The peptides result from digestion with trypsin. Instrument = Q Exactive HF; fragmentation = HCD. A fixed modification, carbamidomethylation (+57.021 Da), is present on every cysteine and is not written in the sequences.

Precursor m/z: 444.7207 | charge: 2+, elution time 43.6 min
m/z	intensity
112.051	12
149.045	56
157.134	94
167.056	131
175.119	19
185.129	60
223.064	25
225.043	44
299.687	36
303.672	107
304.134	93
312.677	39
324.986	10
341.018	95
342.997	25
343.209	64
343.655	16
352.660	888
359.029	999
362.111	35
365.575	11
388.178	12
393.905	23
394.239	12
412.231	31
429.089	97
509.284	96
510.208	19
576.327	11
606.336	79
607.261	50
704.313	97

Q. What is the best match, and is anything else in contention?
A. LAPPS[Phospho]PAR - 99%

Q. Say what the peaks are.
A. 157.13 a2, 175.12 y1, 185.13 b2, 303.67 y6-H3PO4(2+), 304.13 y5(2+), 343.21 y3, 343.66 y6-H2O(2+), 352.66 y6(2+), 362.11 int PPS[Phospho], 388.18 y7(2+), 412.23 y4-H3PO4, 509.28 y5-H3PO4, 510.21 y4, 606.34 y6-H3PO4, 607.26 y5, 704.31 y6

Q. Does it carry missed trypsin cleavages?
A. None present.

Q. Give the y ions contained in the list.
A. y1, y3, y4, y5, y6 and y7.

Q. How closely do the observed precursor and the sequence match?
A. Calculated m/z 444.7206 implies an error of +0.3 ppm.

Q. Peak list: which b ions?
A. b2.